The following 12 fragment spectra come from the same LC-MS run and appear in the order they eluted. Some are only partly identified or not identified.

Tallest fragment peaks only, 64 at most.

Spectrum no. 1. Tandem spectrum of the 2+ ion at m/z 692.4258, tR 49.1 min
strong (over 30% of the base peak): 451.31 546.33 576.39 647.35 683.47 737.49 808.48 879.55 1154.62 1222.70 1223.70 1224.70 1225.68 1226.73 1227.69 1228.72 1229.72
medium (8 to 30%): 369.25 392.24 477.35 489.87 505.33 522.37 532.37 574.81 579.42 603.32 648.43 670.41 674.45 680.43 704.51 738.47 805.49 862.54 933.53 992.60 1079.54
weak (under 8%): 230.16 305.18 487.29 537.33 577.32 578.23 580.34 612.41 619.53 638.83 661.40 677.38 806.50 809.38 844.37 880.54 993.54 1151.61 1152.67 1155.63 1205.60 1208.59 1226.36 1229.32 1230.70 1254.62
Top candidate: (tmtpro)-SIAAGTGAK(tmtpro)
P(correct): 99%
Share of listed intensity explained: 51%
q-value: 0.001
Identified fragments:
369.25 y5++
392.24 b1
451.31 y1
477.35 a2
487.29 b2-H2O
505.33 b2
522.37 y2
576.39 b3
577.32 b3 13C
579.42 y3
580.34 y3 13C
647.35 b4
648.43 b4 13C
680.43 y4
683.47 parent-H2O++
704.51 b5
737.49 y5
738.47 y5 13C
805.49 b6
806.50 b6 13C
808.48 y6
809.38 y6 13C
844.37 b7-H2O
862.54 b7
879.55 y7
880.54 y7 13C
933.53 b8
992.60 y8
993.54 y8 13C

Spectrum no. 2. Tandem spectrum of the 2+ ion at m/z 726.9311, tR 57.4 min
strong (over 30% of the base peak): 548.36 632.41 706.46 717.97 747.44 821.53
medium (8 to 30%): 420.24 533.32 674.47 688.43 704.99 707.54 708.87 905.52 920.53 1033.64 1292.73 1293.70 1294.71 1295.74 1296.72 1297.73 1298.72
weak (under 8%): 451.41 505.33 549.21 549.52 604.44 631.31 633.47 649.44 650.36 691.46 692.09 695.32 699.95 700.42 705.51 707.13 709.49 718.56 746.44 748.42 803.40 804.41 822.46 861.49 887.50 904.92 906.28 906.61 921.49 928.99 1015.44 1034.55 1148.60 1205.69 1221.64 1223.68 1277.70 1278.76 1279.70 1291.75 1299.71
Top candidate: (tmtpro)-DLVDGTPK(tmtpro)
P(correct): 99%
Share of listed intensity explained: 69%
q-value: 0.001
Identified fragments:
420.24 b1
451.41 y1
505.33 a2
533.32 b2
548.36 y2
549.21 y2 13C
604.44 a3
632.41 b3
633.47 b3 13C
649.44 y3
688.43 y4-H2O
706.46 y4
717.97 parent-H2O++
747.44 b4
748.42 b4 13C
803.40 y5-H2O
821.53 y5
822.46 y5 13C
887.50 b6-H2O
905.52 b6
920.53 y6
921.49 y6 13C
1033.64 y7
1034.55 y7 13C

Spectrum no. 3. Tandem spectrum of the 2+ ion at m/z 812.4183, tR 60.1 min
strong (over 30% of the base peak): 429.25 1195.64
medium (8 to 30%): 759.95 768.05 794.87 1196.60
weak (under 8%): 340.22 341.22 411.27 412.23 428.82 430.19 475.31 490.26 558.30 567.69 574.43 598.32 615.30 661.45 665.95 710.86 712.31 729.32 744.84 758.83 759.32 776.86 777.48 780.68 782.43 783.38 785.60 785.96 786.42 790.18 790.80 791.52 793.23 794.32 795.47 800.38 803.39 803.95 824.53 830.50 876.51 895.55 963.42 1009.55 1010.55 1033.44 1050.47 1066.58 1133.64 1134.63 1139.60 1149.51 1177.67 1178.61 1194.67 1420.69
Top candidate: (tmtpro)-GIVSYANGEPQNA
P(correct): 99%
Share of listed intensity explained: 66%
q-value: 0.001
Identified fragments:
412.23 y4-NH3
429.25 y4
430.19 y4 13C
558.30 y5
574.43 b3
615.30 y6
661.45 b4
729.32 y7
800.38 y8
803.39 parent-H2O++
824.53 b5
895.55 b6
1009.55 b7
1010.55 b7 13C
1050.47 y10
1066.58 b8
1178.61 b9-NH3
1195.64 b9
1196.60 b9 13C

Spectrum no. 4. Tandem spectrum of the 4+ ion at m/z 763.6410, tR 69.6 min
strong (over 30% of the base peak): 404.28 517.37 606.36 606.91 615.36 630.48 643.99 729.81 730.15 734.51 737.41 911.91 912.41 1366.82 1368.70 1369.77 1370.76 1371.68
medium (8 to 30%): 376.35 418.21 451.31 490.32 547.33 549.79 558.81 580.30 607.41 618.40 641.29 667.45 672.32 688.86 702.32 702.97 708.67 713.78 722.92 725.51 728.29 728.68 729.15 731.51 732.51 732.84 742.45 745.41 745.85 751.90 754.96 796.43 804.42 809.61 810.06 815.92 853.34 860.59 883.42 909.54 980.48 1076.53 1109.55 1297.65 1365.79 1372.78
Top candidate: (tmtpro)-YTSAC(cam)QTIGGTSGSPVIDDETGK(tmtpro)V
P(correct): 90%
Share of listed intensity explained: 9%
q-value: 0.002
Identified fragments:
643.99 b9++
688.86 y10++
708.67 y4
804.42 y13++
883.42 y15++
911.91 y16++

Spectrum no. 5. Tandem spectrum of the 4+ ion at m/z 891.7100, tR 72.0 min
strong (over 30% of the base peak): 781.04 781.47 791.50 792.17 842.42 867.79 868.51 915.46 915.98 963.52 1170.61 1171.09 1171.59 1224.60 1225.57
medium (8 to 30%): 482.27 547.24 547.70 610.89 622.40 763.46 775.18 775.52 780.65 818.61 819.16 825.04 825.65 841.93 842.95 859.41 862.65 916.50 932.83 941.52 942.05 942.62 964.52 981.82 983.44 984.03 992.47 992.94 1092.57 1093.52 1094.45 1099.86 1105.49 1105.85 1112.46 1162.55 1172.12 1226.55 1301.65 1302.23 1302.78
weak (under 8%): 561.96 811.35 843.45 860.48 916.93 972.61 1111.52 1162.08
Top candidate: IHPEPDGTYTLPEGNLFTGK(tmtpro)EPDEGGGK(tmtpro)
P(correct): 90%
Share of listed intensity explained: 41%
Identified fragments:
482.27 y7++
622.40 y4
781.04 y17+++
791.50 y10++
811.35 b15++
818.61 y18+++
825.04 b20+++
841.93 y11++
867.79 b16++ or b21+++
915.46 y12++
941.52 b17++
963.52 y7
964.52 y7 13C
981.82 b24+++
992.47 b9-H2O or b18++
1092.57 y8
1093.52 b10-H2O
1094.45 b10-H2O 13C
1105.49 y26+++
1111.52 b10
1171.09 y17++
1224.60 b11
1301.65 b21++

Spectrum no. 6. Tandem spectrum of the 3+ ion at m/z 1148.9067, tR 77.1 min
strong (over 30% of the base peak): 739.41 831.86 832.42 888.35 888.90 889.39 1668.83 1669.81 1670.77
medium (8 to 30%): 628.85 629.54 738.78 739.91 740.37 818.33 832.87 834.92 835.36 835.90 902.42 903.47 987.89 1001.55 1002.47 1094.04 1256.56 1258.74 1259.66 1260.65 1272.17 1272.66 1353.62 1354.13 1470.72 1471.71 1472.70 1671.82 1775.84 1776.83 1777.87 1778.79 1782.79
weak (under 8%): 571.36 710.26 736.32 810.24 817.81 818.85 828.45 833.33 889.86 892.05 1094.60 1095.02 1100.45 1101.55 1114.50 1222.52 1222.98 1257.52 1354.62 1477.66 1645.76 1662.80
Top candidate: (tmtpro)-HRDDAIEDYGWIPTPDGTVVYPQPNGAR at M+1
P(correct): 50%
Close rivals: (tmtpro)-HRDDAIEDYGWIPTPDGTVVYPQPN(deam)GAR (prob. 45%)
Either deamidation, or the instrument picked a heavier isotope.
Identified fragments (top candidate):
571.36 b7++
628.85 b8++
710.26 b9++
736.32 y14++
738.78 b10++
739.41 y7
828.45 b4
831.86 b11++
835.36 y16++
888.90 b12++
902.42 y8
987.89 b14++
1001.55 y9
1094.60 y20++
1100.45 y10
1256.56 b8
1257.52 b8 13C
1258.74 y12
1353.62 b21++
1470.72 y14
1471.71 y14 13C
1645.76 b11-NH3
1662.80 b11
1668.83 y16
1775.84 b12
1776.83 b12 13C

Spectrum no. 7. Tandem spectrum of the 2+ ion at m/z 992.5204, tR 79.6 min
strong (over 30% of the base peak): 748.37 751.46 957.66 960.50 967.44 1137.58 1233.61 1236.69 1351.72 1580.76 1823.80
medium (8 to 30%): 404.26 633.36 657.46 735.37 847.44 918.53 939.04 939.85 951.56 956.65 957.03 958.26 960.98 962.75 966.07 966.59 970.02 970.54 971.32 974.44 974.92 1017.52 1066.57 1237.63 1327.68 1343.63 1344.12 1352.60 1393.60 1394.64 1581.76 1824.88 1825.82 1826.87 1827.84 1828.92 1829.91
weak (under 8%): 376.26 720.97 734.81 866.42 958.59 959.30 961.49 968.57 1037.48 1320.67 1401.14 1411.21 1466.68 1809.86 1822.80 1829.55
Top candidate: (tmtpro)-VNDDVAVTDSLFTAGR
P(correct): 99%
Share of listed intensity explained: 49%
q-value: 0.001
Identified fragments:
376.26 a1
404.26 y4 or b1
633.36 b3
748.37 b4
751.46 y7
847.44 b5
866.42 y8
918.53 b6
967.44 y9
968.57 y9 13C
1017.52 b7
1066.57 y10
1137.58 y11
1233.61 b9
1236.69 y12
1237.63 y12 13C
1320.67 b10
1351.72 y13
1352.60 y13 13C
1466.68 y14
1580.76 y15
1581.76 y15 13C
1809.86 b15

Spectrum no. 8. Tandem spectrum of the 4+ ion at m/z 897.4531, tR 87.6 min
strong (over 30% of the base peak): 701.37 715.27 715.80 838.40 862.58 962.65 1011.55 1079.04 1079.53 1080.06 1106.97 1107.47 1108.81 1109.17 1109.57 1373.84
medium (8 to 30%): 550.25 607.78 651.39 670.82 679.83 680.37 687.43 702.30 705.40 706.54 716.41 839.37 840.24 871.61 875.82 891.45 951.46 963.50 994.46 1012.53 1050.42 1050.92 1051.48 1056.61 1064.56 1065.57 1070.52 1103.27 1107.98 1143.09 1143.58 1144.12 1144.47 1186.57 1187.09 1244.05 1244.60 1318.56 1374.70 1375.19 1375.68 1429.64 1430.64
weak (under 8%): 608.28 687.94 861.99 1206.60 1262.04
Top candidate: (tmtpro)-DGEVWAHDSGAPGGTGDDALPLVLLHPGVADSR at M+1
P(correct): 99%
Share of listed intensity explained: 54%
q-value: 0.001
Identified fragments:
550.25 b7++
607.78 b8++
651.39 b9++
679.83 b10++
701.37 y7
702.30 y7 13C
705.40 b4
715.27 b11++
838.40 y8
839.37 y8 13C
871.61 b15++
875.82 y27+++
891.45 b5
951.46 y9
962.65 b6 or b26+++
994.46 y30+++
1050.42 b19++ or y32-H2O+++
1064.56 y10
1065.57 y10 13C
1079.53 y22++
1107.47 b20++
1109.17 b31+++
1143.58 y24++
1187.09 y25++
1244.05 y26++
1262.04 b23++
1318.56 b24++
1373.84 y13
1375.19 b25++
1429.64 b11
1430.64 b11 13C

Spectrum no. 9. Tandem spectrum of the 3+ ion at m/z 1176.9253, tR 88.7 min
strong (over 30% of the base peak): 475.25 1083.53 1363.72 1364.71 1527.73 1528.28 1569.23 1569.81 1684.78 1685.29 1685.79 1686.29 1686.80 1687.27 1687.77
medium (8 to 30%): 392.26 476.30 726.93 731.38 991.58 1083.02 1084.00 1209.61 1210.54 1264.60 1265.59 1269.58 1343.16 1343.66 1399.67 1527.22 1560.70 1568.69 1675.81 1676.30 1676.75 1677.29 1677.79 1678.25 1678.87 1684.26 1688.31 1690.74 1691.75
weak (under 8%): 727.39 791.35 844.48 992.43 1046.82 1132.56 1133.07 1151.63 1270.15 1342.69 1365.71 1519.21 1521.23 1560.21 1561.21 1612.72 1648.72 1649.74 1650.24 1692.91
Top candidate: (tmtpro)-SPGGQLFC(cam)LVPWN(deam)GEESRPAPVTGPDGATAR
P(correct): 90%
Share of listed intensity explained: 40%
Identified fragments:
392.26 b1
475.25 y5
476.30 y5 13C
726.93 y15++
731.38 b5
791.35 y16++
844.48 b6
991.58 b7
992.43 b7 13C
1046.82 y30+++
1083.53 y21++
1133.07 y22++
1151.63 b8
1209.61 y13
1210.54 y13 13C
1264.60 b9
1269.58 y24++
1342.69 b22++
1363.72 b10
1364.71 b10 13C
1399.67 y26++
1521.23 y29++
1527.73 b26++
1560.21 y30-H2O++
1569.23 y30++

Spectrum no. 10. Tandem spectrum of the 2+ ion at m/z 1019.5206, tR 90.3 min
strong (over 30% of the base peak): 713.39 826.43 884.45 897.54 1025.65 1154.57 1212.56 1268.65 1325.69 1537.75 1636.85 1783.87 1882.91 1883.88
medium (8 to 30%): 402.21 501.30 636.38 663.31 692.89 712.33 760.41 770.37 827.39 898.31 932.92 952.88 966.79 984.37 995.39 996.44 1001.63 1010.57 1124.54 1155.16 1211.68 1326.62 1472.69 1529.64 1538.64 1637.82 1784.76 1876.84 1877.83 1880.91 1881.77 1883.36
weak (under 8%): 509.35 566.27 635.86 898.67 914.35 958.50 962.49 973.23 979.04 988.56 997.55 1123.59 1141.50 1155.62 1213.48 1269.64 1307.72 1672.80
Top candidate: (tmtpro)-GFGFIAQEGGGPDVFVH
P(correct): 99%
Share of listed intensity explained: 76%
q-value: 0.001
Identified fragments:
402.21 y3
501.30 y4
509.35 b2
566.27 b3
663.31 y13++
713.39 y6 or b4
770.37 y7
826.43 b5
827.39 y8
884.45 y9
897.54 b6
995.39 y10-H2O
996.44 y10-H2O 13C
1010.57 parent-H2O++
1025.65 b7
1123.59 y11-H2O
1124.54 y11-NH3
1141.50 y11
1154.57 b8
1211.68 b9
1212.56 y12
1213.48 y12 13C
1268.65 b10
1269.64 b10 13C
1325.69 y13
1326.62 y13 13C
1472.69 y14
1529.64 y15
1537.75 b13
1538.64 b13 13C
1636.85 b14
1637.82 b14 13C
1783.87 b15
1784.76 b15 13C
1882.91 b16

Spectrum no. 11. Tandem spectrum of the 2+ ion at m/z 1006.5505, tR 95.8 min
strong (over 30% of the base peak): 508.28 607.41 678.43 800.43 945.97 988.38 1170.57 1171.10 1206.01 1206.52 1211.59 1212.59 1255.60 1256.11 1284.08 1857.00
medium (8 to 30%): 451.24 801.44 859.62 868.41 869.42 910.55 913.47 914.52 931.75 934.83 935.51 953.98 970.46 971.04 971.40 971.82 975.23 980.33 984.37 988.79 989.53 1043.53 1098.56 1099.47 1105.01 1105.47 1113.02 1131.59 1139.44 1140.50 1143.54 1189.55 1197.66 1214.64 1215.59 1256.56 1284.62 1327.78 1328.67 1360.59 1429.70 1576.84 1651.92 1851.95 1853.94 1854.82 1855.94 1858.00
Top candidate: (tmtpro)-MFTLATELPGGIDSVR at M+1
P(correct): 60%
Identified fragments:
800.43 y8
801.44 y8 13C
868.41 b5
913.47 y9
914.52 y9 13C
1098.56 b7
1099.47 b7 13C
1143.54 y11
1197.66 y12-NH3
1211.59 b8
1212.59 b8 13C
1214.64 y12
1327.78 y13

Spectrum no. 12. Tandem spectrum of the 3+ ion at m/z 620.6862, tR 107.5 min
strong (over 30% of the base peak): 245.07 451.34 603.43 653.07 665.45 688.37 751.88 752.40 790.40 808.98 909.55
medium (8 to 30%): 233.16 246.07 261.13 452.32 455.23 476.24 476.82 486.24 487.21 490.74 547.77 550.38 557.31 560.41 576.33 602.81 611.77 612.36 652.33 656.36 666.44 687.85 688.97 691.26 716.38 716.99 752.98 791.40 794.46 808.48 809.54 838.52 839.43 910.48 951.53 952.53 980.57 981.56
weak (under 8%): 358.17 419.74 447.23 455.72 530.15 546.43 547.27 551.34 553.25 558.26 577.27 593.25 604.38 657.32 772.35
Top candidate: (tmtpro)-GTLFDLPGVVAGALPE
P(correct): 90%
Share of listed intensity explained: 40%
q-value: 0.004
Identified fragments:
245.07 y2
358.17 y3
419.74 b5++
486.24 y5
553.25 b8++
557.31 y6
576.33 b3
577.27 b3 13C
602.81 b9++
652.33 b10++
656.36 y7
657.32 y7 13C
688.37 b11++
716.38 b12++
752.40 b13++
794.46 y9-H2O
808.48 b14++
838.52 b5
839.43 b5 13C
909.55 y10
910.48 y10 13C
951.53 b6
952.53 b6 13C

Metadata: Organism(s): Streptomyces formicae. Sample details: material: whole-cell biomass; medium: SFM agar; time: 5 days growth. The enzyme used for digestion was trypsin. Recorded with CID fragmentation (instrument: Orbitrap Eclipse). Fragment m/z values are accurate only to about 0.5.